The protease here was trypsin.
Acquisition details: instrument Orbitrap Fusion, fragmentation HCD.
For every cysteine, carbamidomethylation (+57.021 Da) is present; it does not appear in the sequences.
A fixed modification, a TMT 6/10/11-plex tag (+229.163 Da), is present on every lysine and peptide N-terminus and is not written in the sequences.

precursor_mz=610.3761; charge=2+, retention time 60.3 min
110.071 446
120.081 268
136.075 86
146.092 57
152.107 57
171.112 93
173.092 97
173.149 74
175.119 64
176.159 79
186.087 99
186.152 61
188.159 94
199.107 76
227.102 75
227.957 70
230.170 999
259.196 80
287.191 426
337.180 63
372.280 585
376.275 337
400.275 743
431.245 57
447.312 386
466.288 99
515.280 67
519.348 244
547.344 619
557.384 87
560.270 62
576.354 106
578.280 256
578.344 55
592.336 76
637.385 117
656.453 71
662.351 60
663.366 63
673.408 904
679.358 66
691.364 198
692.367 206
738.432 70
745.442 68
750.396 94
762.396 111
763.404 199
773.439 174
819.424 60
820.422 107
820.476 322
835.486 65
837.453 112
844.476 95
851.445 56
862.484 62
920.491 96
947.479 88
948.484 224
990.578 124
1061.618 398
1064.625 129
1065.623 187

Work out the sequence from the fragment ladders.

The precursor is at m/z 610.3761, its charge is 2+, and its neutral mass is 1218.738 Da.

y series, read from the C-terminus, beginning at water plus a proton (19.018):
y1 376.275: +357.257 = K(+229.16)
y2 447.312: +71.037 = A
y3 576.354: +129.042 = E
y4 673.408: +97.054 = P
y5 820.476: +147.068 = F
What remains between the final y ion and the whole peptide (MH+)? 399.27 = a gap that could be A + V, or G + L/I, after taking off the terminal +229.16

With a proton (1.007) as the starting point, the b ladder from the N-terminus reads:
b1 287.191: +286.184 = G with the terminal +229.16
b2 400.275: +113.084 = L/I
b3 547.344: +147.069 = F
b5 773.439: +226.095 = a gap that could be E + P
b6 844.476: +71.037 = A
From: last b ion; to: whole peptide (MH+ - H2O); difference: 357.26 = K(+229.16)

GIFPEAK is the matched peptide, and its calculated mass is 1218.738 Da. The mass differences alone cannot distinguish L from I.

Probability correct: 99%
Identified fragments: 120.08 -> immonium F | 199.11 -> int(PE-CO) | 227.10 -> int(PE) | 230.17 -> tag ion | 259.20 -> a1 | 287.19 -> b1 | 372.28 -> a2 | 376.28 -> y1 | 400.28 -> b2 | 447.31 -> y2 | 519.35 -> a3 | 547.34 -> b3 | 576.35 -> y3 | 673.41 -> y4 | 745.44 -> a5 | 773.44 -> b5 | 820.48 -> y5 | 844.48 -> b6